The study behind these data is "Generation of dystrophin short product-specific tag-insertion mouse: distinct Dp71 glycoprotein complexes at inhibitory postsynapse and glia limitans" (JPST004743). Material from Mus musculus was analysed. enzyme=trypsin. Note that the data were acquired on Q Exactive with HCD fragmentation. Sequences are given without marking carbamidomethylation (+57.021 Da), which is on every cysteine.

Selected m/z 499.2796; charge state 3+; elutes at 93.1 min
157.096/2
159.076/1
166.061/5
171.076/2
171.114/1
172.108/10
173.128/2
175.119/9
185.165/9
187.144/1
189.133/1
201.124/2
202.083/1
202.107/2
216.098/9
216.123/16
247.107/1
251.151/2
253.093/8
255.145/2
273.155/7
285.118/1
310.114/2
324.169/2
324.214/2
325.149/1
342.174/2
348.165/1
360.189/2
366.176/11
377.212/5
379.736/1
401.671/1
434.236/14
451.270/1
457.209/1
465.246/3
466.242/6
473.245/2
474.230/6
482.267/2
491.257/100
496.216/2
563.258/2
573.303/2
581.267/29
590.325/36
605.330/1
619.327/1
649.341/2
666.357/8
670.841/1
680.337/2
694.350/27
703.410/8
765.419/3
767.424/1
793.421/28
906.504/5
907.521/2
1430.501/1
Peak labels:
int(VG)	157.10
y1-17	172.11
y1	189.13
int(GGS)	202.08
b2	216.10
int(IH)	251.15
int(HD)	253.09
y2-17	273.16
y3-17	360.19
int(IHD)	366.18
y3	377.21
y4	434.24
int(HDIV)	465.25
b4	466.24
y5-18	473.25
y5-17	474.23
y5	491.26
b5-18	563.26
y6-17	573.30
b5	581.27
y6	590.33
a6	666.36
b6	694.35
y7	703.41
b7	793.42
b8	906.50
Assignment: SQIHDIVLVGGSTR(me) (fairly high, 90%)
Mods: methylation on R14
Theoretical neutral mass: 1494.8154 Da
Protein: Heat shock cognate 71 kDa protein (Hspa8, P63017)
Location: 329-342
Neutral mass: 1494.817 Da
Residues whose order the peaks leave open: S1-Q2, I3-H4, S12-T13